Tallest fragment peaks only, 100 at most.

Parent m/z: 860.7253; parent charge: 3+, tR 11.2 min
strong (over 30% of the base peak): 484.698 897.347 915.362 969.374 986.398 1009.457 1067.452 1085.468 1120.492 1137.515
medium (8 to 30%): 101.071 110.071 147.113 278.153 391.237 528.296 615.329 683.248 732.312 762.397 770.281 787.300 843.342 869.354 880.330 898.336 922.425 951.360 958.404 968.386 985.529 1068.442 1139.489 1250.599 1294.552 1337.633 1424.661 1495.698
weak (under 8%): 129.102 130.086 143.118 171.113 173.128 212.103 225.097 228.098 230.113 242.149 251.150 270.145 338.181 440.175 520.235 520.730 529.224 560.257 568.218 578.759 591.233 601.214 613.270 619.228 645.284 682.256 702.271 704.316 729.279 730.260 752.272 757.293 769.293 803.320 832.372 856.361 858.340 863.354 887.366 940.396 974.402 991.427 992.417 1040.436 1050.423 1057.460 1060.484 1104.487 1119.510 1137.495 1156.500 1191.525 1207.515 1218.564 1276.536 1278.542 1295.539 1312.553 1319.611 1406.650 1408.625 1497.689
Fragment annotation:
ion	m/z
y1+ +K	147.113
y2+ +M	278.153
y3+ +L	391.237
y4+ +H	528.296
y5+ +S	615.329
y6+ +F	762.397
y7+ +C(+57.02)	922.425
y8+ +S	1009.457
y9+ +Q	1137.515
y10+ +L	1250.599
y11+ +S	1337.633
y12+ +S	1424.661
y13+ +A	1495.698
b2+ +QT	230.113
b7+	787.300
b8+ +Q	915.362
b9+ +A	986.398
b10+ +V	1085.468
b11+ +A	1156.500
b11++	578.759
y1-H2O+	129.102
y1-NH3+	130.086
y9-H2O+	1119.510
y9-NH3+	1120.492
y9-H2O++	560.257
y11-H2O+	1319.611
y12-H2O+	1406.650
y12-NH3++	704.316
b2-H2O+	212.103
b5-NH3+	568.218
b6-H2O+	682.256
b6-NH3+	683.248
b7-H2O+	769.293
b7-NH3+	770.281
b8-H2O+	897.347
b8-NH3+	898.336
b9-H2O+	968.386
b9-NH3+	969.374
b9-H2O++	484.698
b10-H2O+	1067.452
b10-NH3+	1068.442
b12-H2O++	613.270
b13-H2O+	1312.553
a1+	101.071
a8+	887.366
a9+	958.404
AV-CO internal	143.118
AV internal	171.113
SH internal	225.097
LQ internal	242.149
HL internal	251.150
SHL internal	338.181
imm H	110.071
Likeliest peptide: QTMSHDSQAVASSLQSC(+57.02)FSHLMK
Match confidence: 99%
Elemental formula: C106H170N32O37S3
Bonds covered: 17 of 22
Measured neutral mass: 2579.154 Da

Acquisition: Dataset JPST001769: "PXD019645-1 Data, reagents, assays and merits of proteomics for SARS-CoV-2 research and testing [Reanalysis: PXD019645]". Peptides were produced with trypsin as the protease. The instrument in this experiment was Orbitrap Fusion Lumos.